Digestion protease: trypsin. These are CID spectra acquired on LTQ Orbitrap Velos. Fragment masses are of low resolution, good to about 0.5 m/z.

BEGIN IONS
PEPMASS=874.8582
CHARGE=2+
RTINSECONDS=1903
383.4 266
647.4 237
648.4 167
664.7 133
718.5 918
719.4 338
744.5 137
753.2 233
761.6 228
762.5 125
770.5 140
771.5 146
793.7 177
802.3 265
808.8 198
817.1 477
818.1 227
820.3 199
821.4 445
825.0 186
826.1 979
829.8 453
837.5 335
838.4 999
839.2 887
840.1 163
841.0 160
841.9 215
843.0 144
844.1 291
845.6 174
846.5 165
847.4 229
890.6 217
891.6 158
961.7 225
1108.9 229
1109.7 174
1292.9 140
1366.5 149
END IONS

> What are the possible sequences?
RIITYNEAM(ox)DS(ph)PDQ [almost certain]

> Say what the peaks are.
b3+ at 383.4, b5+ at 647.4, b6-NH3+ at 744.5, b13-H3PO4++ at 753.2, b6+ at 761.6, b6+ iso1 at 762.5, precursor-H3PO4++ at 826.1, b7+ at 890.6, b7+ iso1 at 891.6, b8+ at 961.7, b9+ at 1108.9, b9+ iso1 at 1109.7, b11-H3PO4+ at 1292.9, y11+ at 1366.5

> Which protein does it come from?
FMR1-interacting protein NUFIP2 (NUFIP2, Q7Z417), residues 682 to 695.

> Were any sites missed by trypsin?
The sequence shows 1: after R1.